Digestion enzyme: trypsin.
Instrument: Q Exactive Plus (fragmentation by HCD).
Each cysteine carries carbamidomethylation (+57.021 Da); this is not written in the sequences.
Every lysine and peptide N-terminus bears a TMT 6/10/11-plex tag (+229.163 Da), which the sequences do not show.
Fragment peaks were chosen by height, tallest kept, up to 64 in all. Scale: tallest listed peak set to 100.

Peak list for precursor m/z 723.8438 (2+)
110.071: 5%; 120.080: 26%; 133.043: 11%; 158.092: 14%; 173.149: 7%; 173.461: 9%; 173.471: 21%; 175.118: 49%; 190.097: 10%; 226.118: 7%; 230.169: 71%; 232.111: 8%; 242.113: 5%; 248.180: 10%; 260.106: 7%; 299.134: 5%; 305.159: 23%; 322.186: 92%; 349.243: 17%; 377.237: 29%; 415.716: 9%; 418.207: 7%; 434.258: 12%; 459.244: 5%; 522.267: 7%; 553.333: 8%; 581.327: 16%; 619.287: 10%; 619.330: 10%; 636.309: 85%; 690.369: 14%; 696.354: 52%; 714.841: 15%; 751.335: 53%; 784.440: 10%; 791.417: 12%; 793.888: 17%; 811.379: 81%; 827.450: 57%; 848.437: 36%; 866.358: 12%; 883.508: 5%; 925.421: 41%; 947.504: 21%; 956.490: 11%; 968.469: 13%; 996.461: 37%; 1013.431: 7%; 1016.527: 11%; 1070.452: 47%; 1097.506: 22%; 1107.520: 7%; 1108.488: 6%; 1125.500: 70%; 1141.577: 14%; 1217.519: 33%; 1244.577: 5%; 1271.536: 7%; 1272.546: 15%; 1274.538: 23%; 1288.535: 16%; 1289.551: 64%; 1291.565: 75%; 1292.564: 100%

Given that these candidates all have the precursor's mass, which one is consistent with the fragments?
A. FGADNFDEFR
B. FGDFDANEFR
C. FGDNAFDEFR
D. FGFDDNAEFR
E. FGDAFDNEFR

Candidate D: FGFDDNAEFR. Compare the matched b and y ions: 8 for A, 12 for B, 8 for C, 16 for D and 8 for E.

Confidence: 0.99
Identified fragments:
y2: 322.186
y5: 636.309
b5: 811.379
tag ion: 230.169
b8: 1125.500
y6: 751.335
b4: 696.354
y1: 175.118
y9: 1070.452
b6: 925.421
b7: 996.461
b1: 377.237
F immonium: 120.080
y2-NH3: 305.159
a8: 1097.506
a1: 349.243
b3: 581.327
prec-H2O(2+): 714.841
y1-NH3: 158.092
a7: 968.469
y7: 866.358
b2: 434.258
y5-NH3: 619.287
a3: 553.333
y4: 522.267
y8: 1013.431